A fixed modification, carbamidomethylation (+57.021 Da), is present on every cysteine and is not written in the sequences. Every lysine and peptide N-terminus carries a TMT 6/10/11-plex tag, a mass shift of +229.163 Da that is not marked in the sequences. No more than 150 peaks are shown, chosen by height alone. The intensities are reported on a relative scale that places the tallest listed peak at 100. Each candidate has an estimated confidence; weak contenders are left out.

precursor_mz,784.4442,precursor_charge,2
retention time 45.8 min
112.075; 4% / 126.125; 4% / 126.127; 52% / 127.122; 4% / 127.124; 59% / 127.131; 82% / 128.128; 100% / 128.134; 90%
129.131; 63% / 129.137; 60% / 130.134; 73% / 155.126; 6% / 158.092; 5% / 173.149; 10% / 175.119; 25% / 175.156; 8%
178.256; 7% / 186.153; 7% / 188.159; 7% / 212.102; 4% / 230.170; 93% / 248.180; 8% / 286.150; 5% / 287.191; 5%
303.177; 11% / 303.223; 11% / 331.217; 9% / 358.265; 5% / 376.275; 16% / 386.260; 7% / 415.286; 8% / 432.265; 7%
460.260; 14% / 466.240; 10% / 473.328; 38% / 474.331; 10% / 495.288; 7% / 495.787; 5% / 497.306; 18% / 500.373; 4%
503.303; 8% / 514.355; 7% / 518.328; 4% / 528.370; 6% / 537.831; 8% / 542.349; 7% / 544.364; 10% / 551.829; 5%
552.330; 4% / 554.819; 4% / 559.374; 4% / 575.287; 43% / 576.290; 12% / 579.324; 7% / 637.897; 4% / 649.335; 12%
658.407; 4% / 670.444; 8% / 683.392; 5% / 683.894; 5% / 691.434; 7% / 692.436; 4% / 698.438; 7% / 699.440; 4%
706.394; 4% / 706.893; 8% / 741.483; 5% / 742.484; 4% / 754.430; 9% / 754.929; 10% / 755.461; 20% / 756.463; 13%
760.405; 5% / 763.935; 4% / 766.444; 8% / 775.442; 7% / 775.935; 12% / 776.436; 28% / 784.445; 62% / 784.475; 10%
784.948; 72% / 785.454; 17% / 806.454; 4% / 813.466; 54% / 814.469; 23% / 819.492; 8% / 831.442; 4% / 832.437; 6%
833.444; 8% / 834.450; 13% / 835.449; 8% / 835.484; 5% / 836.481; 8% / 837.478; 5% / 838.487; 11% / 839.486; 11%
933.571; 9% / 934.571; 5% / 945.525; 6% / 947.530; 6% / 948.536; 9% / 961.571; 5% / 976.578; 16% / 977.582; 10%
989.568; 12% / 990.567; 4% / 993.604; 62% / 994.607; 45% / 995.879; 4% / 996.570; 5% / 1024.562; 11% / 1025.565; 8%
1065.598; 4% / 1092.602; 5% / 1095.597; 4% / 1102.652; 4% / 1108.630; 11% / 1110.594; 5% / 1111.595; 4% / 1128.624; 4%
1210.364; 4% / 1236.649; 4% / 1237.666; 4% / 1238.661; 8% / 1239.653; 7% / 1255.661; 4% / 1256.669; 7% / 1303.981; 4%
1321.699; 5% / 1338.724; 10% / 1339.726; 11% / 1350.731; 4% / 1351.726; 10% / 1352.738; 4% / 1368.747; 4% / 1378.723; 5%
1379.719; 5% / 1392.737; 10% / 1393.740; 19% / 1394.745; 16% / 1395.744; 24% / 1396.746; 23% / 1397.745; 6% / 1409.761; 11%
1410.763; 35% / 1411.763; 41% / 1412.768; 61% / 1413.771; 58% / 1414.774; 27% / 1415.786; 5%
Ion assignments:
y1 175.119
y2 303.177
y3 466.240
y4 579.324
y6 993.604
y6++ 497.306
y7 1108.630
y7++ 554.819
b1 331.217
b2 460.260
b3 575.287
b5 989.568
b5++ 495.288
b6 1102.652
b6++ 551.829
y1-NH3 158.092
y2-NH3 286.150
y6-NH3 976.578
a1 303.223
a2 432.265
a5 961.571
parent-H2O++ 775.442
parent-NH3++ 775.935
parent++ 784.445
int GKI 528.370
int GKIY 691.434
whole tag 230.170
reporter 126.125
reporter 126.127
reporter 127.122
reporter 127.124
reporter 127.131
reporter 128.128
reporter 128.134
reporter 129.131
reporter 129.137
reporter 130.134
b5++ isotope 495.787
b6++ isotope 552.330
b3 isotope 576.290
int GKIY isotope 692.436
parent++ isotope 784.948
parent++ 2nd isotope 785.454
y6-NH3 isotope 977.582
b5 isotope 990.567
y6 isotope 994.607
First choice: TEDGKIYQR, 0.99
Mods: only the fixed ones | Chemical formula: C63[13C]8H116N16[15N]2O21 | Backbone bonds with an ion: 7 of 8 | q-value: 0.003 | Measured neutral mass: 1566.874 Da

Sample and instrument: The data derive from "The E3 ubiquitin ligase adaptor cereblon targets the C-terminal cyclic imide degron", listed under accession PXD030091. The study's record names Homo sapiens and Bos taurus. Recorded for this sample: strain: MM.1S; material: cells. Cleaved with trypsin. Note that the data were acquired on Orbitrap Fusion Lumos with HCD fragmentation.